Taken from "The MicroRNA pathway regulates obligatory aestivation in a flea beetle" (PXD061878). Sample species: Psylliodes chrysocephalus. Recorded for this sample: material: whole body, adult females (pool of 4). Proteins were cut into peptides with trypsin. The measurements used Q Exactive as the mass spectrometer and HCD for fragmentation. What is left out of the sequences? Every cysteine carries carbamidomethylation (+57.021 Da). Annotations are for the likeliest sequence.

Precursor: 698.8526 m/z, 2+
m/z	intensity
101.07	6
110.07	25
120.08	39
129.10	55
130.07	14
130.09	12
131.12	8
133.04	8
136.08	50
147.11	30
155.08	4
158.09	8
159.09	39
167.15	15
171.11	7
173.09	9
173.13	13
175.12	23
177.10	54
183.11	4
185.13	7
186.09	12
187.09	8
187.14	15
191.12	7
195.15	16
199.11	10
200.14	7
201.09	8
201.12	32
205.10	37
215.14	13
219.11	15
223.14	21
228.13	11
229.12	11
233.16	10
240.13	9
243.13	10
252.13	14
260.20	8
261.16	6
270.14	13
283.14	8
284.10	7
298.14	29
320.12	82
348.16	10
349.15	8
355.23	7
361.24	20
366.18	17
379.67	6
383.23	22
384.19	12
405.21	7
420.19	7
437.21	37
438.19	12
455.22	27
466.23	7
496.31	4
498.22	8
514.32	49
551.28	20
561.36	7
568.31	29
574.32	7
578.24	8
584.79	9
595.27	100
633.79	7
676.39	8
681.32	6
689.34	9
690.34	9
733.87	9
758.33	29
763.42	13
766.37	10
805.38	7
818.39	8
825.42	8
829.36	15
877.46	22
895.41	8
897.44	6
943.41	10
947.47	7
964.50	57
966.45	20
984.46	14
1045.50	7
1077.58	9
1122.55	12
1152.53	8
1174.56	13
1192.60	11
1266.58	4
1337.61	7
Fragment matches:
147.11 y1
260.20 y2
361.24 y3
561.36 y5
676.39 y6
763.42 y7
877.46 y8
964.50 y9
1077.58 y10
1192.60 y11
205.10 b2
320.12 b3
129.10 y1-H2O
130.09 y1-NH3
947.47 y9-NH3
187.09 b2-H2O
177.10 a2
690.34 parent-NH3 2+
120.08 imm. F
Peptide: GFDLSNSDTVTIK
How sure: very high, 99%
Elemental formula: C60H97N15O23
Monoisotopic mass: 1395.6882 Da
Backbone bonds with an ion: 10 of 12
Protein match: endo-polygalacturonase (PSYICH_LOCUS1998, A0A9P0CI89)
Residues: 184-196
Taxon: Psylliodes chrysocephalus
Specificity: one end was not made by the enzyme
Order taken from the database: G1-F2, T9-V10